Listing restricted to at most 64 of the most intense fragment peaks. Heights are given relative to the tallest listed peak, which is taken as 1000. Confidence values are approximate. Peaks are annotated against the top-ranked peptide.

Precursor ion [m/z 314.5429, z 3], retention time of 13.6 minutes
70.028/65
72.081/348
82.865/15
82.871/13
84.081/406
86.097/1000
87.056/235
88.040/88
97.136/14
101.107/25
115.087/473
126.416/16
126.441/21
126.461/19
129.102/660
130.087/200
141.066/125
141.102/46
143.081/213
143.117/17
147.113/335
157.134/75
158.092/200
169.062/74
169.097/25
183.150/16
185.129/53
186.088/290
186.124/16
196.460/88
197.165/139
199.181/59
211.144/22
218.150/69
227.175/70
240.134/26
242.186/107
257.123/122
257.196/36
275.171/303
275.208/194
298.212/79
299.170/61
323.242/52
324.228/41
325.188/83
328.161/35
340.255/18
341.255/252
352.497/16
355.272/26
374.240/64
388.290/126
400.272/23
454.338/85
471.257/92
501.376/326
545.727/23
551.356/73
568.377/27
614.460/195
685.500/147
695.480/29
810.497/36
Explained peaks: 147.11 y1+ +K; 218.15 y2+ +A; 275.17 y3+ +G; 374.24 y4+ +V; 341.26 b3+ +KVI; 454.34 b4+ +L; 568.38 b5+ +N; 129.10 y1-H2O+; 130.09 y1-NH3+; 471.26 y5-NH3+; 211.14 b2-NH3+; 323.24 b3-H2O+; 324.23 b3-NH3+; 551.36 b5-NH3+; 101.11 a1+; 72.08 immonium V; 84.08 immonium K-NH3; 86.10 immonium L/I; 87.06 immonium N
Sequence: KVILNVGAK
Probability: 0.99
Modifications: none | Elemental formula: C43H80N12O11 | Calculated mass: 940.6070 Da | Precursor mass error: -0.1 ppm | Share of listed intensity explained: 52% | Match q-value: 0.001 | Protein: Guanine nucleotide-exchange factor SEC12 (SMACR_06448, A0A8S8ZIM4) | Position in protein: 602-610 | Protein's organism: Sordaria macrospora | Precursor neutral mass: 940.607 Da | Residues the ladder does not order: K1-I3

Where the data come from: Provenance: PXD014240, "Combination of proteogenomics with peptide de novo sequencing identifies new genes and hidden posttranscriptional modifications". Organism of origin: Sordaria macrospora. Experimental condition: strain: R19027 (wild type); genotype: wild type; genome: PRJNA391581; material: mycelium; time: 7 days; medium: BMM liquid medium; method: trypsin digestion, pH 8. The enzyme used for digestion was trypsin.